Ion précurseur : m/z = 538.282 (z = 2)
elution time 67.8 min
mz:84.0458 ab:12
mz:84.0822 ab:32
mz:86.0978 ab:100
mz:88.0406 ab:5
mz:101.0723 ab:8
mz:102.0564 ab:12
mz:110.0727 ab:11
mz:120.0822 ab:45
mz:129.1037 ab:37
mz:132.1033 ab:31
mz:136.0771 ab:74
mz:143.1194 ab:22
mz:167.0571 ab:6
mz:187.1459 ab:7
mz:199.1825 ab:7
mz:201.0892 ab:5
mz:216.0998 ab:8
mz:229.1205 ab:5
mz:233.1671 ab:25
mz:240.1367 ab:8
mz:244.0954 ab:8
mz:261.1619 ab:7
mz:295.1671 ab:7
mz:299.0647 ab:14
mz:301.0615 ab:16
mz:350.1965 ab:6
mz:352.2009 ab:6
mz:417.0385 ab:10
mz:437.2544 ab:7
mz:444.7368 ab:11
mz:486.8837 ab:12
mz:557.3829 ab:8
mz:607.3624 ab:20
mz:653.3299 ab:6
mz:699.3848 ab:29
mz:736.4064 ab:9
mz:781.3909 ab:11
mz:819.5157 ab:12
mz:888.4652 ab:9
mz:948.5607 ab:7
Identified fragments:
132.1033	y1
295.1671	y2
352.2009	b3
653.3299	b6
781.3909	b7
187.1459	a2
437.2544	int LHSV
84.0458	Imm-Q-NH3
86.0978	Imm-L/I
88.0406	Imm-D
101.0723	Imm-Q
110.0727	Imm-H
136.0771	Imm-Y
First choice: TLHSVDQYL (confidence 0.99)
Intensity explained: 42%
Backbone bonds with an ion: 4 of 8
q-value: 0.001
Protein match: U6 snRNA-associated Sm-like protein LSm2 (LSM2, Q9Y333)
Species: Homo sapiens
Precursor neutral mass: 1074.549 Da
Stretches of unproven order: T1-H3, S4-D6

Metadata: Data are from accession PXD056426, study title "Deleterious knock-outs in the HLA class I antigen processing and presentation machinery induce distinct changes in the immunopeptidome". The biological source of the sample is Homo sapiens. Sample conditions: strain: HAP1; material: cultured cells; extract: HLA class I immunopeptides (W6/32 immunoprecipitation). Was there a digestion step? No, the peptides were measured without protease treatment. These are HCD spectra acquired on Q Exactive HF.